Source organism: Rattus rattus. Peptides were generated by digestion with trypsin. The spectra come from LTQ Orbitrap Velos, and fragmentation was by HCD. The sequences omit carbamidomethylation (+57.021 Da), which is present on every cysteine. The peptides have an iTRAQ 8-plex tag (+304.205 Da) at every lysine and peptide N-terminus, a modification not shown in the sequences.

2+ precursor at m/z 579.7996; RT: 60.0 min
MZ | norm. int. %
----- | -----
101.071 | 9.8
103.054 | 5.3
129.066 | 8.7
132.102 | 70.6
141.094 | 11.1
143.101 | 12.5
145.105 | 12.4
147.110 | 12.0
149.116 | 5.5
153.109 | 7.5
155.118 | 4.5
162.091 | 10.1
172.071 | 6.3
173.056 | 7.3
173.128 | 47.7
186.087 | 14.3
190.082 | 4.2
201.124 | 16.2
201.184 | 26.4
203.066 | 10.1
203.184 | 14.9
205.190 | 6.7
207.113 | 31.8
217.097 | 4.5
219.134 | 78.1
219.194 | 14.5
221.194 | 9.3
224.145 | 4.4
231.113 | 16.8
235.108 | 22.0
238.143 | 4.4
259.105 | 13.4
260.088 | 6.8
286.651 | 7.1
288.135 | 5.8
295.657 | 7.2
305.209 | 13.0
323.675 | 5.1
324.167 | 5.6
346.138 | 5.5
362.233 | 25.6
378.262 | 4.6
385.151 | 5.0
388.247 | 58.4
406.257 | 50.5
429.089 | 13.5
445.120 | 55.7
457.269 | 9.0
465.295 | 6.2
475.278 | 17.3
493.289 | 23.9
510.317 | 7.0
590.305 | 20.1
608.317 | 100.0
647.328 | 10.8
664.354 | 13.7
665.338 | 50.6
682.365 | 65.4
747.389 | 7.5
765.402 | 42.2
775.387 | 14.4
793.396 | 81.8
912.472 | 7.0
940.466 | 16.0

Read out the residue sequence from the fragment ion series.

Charge 2+ and m/z 579.7996 put the neutral mass of the precursor at 1157.585 Da.

b series, N-terminal residue first, counted from a proton (1.007):
b1 406.257: +405.250 = T with the terminal +304.21
b2 493.289: +87.032 = S
b3 608.317: +115.028 = D
b4 665.338: +57.021 = G
b5 793.396: +128.058 = Q
b6 940.466: +147.070 = F
Difference between MH+ less water and the last b ion: 200.12 = a mass that would fit L/I + S, or T + V

Reading, N- to C-terminus: TSDGQF[200.12 Da] (unresolved stretches are given as masses).

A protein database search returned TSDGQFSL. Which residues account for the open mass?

200.12 Da is SL, whose residues add up to 200.116.
Peptide mass: 1157.587 Da (calculated).

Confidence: 0.99
Peak annotations:
m/z 608.317: b3
m/z 793.396: b5
m/z 219.134: y2
m/z 132.102: y1
m/z 665.338: b4
m/z 406.257: b1
m/z 765.402: a5
m/z 207.113: int. FS-CO
m/z 493.289: b2
m/z 235.108: int. FS
m/z 590.305: b3-H2O
m/z 475.278: b2-H2O
m/z 201.124: y2-H2O
m/z 940.466: b6
m/z 775.387: b5-H2O
m/z 186.087: int. GQ
m/z 305.209: intact tag
m/z 647.328: b4-H2O
m/z 203.066: int. SD
m/z 101.071: imm. Q
m/z 173.056: int. DG
m/z 912.472: a6
m/z 260.088: int. SDG
m/z 465.295: a2
m/z 378.262: a1
m/z 217.097: int. FS-H2O